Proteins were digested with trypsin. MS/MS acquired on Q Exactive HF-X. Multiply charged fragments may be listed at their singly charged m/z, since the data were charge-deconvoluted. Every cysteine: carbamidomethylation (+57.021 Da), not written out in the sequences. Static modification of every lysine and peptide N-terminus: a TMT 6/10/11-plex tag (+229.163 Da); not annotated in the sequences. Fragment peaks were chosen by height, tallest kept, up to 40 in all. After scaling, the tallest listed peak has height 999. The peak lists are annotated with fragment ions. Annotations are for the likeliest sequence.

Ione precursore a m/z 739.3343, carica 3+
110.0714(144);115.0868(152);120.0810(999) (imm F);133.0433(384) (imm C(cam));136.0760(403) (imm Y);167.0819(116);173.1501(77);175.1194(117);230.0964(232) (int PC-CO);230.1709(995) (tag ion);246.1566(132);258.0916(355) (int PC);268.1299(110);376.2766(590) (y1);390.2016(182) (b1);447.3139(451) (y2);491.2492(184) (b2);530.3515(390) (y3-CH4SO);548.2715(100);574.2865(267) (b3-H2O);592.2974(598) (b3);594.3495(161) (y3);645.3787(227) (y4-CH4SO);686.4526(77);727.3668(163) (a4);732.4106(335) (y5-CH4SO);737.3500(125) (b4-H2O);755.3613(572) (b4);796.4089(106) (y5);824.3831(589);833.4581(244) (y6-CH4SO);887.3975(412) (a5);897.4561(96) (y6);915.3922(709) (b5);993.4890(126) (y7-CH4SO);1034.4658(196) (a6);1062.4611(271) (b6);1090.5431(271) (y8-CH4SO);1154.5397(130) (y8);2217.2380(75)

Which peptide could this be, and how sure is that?
CTTYCFPCTSDM(+15.99)AK [almost certain]

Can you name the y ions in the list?
y1, y2, y3, y5, y6 and y8.

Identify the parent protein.
Protein transport protein Sec24D (SEC24D, O94855), residues 314 to 327.

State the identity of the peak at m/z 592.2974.
The signal at m/z 592.2974 corresponds to b3, namely the first 3 residues (CTT), charge 1+.

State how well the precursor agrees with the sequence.
Expected m/z 739.3347; deviation -0.6 ppm.